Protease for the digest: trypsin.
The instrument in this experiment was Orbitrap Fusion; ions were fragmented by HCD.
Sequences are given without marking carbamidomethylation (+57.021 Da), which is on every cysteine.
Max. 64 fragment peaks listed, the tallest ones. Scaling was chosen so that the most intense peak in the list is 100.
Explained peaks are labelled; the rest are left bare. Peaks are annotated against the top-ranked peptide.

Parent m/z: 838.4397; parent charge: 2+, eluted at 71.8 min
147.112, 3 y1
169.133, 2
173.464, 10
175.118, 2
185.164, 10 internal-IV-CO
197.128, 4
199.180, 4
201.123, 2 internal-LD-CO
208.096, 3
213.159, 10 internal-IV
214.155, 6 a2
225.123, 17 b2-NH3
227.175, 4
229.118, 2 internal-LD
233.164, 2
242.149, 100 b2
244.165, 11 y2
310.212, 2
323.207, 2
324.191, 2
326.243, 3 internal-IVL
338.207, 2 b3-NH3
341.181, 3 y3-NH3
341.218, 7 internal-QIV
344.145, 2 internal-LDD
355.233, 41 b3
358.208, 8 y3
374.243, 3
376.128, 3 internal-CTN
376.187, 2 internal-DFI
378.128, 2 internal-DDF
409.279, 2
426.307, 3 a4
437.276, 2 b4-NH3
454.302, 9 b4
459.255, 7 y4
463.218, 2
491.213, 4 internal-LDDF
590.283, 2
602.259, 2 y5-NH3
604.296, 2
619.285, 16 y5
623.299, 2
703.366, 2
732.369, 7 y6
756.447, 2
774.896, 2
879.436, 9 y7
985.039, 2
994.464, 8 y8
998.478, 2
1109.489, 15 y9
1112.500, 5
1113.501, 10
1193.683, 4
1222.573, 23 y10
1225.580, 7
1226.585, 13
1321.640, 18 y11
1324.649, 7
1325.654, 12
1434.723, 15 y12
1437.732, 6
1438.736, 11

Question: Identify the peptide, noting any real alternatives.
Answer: IQIVLDDFICTNPK - 99%

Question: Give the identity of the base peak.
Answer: m/z 242.149 is due to b2, that is, the first 2 residues (IQ), charge 1+.

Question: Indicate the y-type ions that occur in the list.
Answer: y1, y2, y3, y4, y5, y6, y7, y8, y9, y10, y11 and y12.

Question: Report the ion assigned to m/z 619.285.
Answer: For m/z 619.285, the assignment is y5: the last 5 residues (CTNPK), charge 1+.